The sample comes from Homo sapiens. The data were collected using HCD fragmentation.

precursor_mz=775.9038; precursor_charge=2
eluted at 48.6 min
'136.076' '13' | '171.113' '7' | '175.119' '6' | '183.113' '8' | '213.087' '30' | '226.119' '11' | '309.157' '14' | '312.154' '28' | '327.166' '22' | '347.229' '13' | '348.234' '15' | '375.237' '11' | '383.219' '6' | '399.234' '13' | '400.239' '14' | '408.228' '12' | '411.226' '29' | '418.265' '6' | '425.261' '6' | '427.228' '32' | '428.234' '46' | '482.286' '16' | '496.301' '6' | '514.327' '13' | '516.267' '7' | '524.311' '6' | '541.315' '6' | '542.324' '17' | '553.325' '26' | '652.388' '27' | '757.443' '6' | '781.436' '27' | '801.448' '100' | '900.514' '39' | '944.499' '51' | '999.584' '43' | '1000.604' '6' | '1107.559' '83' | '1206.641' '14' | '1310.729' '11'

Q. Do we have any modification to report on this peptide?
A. None.

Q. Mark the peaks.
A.
y1: 175.119
y3: 425.261
y4: 482.286
y5: 553.325
y6: 652.388
y7: 781.436
y8: 944.499
y9: 1107.559
y10: 1206.641
b3-H2O: 226.119
b4-H2O: 327.166
immonium Y: 136.076

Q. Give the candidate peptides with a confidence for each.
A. {"GSVTVYYEVAGHLR": "99%"}

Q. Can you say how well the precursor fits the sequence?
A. m/z calculated: 775.9017. Resulting error: +2.7 ppm.

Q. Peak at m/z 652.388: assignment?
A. At m/z 652.388: y6, corresponding to the last 6 residues (VAGHLR), charge 1+.

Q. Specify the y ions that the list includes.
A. y1, y3, y4, y5, y6, y7, y8, y9 and y10.

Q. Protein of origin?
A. Nuclear pore membrane glycoprotein 210 (NUP210, Q8TEM1), residues 1531 to 1544.